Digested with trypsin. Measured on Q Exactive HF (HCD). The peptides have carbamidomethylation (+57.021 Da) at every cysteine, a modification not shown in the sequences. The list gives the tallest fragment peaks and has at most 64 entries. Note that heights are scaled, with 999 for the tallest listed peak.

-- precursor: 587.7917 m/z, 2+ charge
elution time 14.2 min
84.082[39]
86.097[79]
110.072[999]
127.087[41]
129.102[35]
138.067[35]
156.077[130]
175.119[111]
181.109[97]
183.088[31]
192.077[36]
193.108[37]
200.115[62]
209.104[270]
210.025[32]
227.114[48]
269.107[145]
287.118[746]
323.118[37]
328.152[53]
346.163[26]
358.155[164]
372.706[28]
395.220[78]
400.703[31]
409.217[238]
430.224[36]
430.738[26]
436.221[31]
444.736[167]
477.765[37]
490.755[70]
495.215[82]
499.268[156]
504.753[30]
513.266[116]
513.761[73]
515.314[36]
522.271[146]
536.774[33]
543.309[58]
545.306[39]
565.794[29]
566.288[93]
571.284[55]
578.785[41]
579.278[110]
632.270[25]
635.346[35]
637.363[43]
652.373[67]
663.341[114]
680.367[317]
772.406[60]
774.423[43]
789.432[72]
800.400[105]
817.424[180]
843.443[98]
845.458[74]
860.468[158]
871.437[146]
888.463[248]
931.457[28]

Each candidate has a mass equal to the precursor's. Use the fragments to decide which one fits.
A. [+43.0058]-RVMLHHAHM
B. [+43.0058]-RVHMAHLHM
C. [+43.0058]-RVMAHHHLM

A, which is [+43.0058]-RVMLHHAHM. The number of matched b and y ions is 13 for A, 5 for B and 3 for C.

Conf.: 85%
Annotation:
mz,ion
287.118,y2
358.155,y3
495.215,y4
632.270,y5
200.115,b1
430.224,b3
543.309,b4
680.367,b5
817.424,b6
409.217,b6++
888.463,b7
444.736,b7++
513.266,b8++
269.107,y2-H2O
663.341,b5-NH3
800.400,b6-NH3
400.703,b6-NH3++
871.437,b7-NH3
436.221,b7-NH3++
504.753,b8-NH3++
515.314,a4
652.373,a5
789.432,a6
860.468,a7
578.785,precursor-H2O++
579.278,precursor-NH3++
181.109,internal-HA-CO
209.104,internal-HA
346.163,internal-HHA
86.097,imm. L/I
110.072,imm. H